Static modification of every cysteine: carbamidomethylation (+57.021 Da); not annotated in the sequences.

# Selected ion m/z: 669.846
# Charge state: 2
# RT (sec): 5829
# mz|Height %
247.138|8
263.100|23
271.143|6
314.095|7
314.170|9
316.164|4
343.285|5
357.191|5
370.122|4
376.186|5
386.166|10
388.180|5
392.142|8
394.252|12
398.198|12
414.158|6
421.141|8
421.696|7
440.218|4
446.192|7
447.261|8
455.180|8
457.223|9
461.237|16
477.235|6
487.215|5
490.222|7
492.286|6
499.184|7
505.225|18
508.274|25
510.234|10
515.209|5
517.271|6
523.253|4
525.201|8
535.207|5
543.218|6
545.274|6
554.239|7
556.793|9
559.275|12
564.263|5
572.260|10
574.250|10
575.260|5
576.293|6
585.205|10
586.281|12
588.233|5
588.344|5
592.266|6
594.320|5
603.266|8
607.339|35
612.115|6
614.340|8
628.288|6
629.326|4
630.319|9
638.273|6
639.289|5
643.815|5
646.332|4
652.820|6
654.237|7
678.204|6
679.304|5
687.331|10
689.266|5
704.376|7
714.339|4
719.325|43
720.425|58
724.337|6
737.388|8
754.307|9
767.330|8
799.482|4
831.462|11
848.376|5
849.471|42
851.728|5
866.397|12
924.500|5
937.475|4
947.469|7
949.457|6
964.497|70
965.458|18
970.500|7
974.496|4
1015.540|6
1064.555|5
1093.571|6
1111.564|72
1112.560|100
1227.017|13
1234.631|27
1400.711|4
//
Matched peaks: 508.274 [y4]; 607.339 [y5]; 720.425 [y6]; 849.471 [y7]; 964.497 [y8]; 1111.564 [y9]; 490.222 [b4]; 831.462 [y7-H2O]; 947.469 [y8-NH3]; 1093.571 [y9-H2O]; 357.191 [b3-H2O]; 714.339 [b6-H2O]; 376.186 [int IFD]; 392.142 [int FDE]; 461.237 [int VDFV]; 505.225 [int IFDE]; 1112.560 [y9 isotope]
Top hit: NIFDELVDFVK
Confidence in the match: 99%
PTMs: none; Chemical formula: C63H95N13O19; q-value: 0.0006

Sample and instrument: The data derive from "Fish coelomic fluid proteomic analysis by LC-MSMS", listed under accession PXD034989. The digestion used trypsin. MS used: timsTOF Pro.